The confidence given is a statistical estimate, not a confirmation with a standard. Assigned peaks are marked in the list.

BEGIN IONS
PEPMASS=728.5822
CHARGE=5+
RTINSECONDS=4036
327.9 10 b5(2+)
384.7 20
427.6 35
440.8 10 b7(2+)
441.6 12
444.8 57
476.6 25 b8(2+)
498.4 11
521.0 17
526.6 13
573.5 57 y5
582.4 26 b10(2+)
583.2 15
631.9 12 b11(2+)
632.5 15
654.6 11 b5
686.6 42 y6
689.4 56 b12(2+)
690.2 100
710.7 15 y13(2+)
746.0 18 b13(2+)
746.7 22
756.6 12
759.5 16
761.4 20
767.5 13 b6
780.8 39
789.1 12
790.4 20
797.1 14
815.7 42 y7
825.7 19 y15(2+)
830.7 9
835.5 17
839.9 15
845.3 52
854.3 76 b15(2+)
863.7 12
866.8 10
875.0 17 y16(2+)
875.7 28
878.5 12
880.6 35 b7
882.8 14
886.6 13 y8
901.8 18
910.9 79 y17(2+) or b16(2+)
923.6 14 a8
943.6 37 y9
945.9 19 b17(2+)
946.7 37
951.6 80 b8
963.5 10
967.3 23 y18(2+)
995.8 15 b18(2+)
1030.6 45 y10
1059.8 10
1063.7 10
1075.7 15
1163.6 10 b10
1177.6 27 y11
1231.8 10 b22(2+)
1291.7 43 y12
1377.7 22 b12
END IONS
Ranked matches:
- MRTHQLLAPDVDISELAVETKNFSGAELEGLVR, 99%
Elemental formula: C158H260N44O52S
Bonds covered: 20 of 32
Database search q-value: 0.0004
Protein's organism: Pogona vitticeps
Neutral mass: 3637.875 Da
Stretches of unproven order: M1-Q5, P9-D10, S14-E15, L16-A17, E19-T20, E29-R33

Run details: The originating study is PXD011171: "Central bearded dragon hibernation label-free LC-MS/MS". The sample comes from Pogona vitticeps. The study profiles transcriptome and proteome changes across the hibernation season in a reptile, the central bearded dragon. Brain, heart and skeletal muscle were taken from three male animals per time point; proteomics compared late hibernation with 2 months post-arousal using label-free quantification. The proteins underwent trypsin digestion. These spectra were measured on Orbitrap Fusion Lumos. Fragment m/z values are accurate only to about 0.5.